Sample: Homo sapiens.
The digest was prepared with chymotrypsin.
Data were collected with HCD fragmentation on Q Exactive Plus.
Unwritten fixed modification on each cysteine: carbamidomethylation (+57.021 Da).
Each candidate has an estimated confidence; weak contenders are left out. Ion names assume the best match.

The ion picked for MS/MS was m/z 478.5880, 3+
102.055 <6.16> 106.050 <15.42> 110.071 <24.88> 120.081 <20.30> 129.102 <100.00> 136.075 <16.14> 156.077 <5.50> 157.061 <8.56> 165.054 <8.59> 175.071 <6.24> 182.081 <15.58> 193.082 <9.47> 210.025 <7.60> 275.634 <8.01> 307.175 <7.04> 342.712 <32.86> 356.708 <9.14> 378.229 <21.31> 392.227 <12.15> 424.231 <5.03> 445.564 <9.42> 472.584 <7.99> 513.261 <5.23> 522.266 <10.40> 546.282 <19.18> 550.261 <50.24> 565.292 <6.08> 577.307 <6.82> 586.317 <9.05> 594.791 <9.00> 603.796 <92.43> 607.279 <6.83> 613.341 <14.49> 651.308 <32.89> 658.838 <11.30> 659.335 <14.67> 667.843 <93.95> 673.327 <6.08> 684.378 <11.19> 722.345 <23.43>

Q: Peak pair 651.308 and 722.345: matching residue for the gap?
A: The distance between the peaks is 71.037, which fits the residue mass of alanine (A), 71.037.

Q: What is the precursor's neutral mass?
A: The value is 1432.742 Da, the product of (m/z − 1.00728) and 3.

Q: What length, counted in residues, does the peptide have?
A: It contains 12 residues.

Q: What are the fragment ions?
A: 136.075 [imm. Y] | 182.081 [y1] | 275.634 [y4++] | 307.175 [b5++] | 356.708 [b6++] | 392.227 [b7++] | 445.564 [y11+++] | 472.584 [parent-H2O+++] | 546.282 [y9++] | 550.261 [y4] | 594.791 [y10-H2O++] | 603.796 [y10++] | 613.341 [b5] | 651.308 [y5] | 658.838 [y11-H2O++] | 659.335 [y11-NH3++] | 667.843 [y11++] | 722.345 [y6]

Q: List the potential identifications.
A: VKDRNVATPRDY, 99%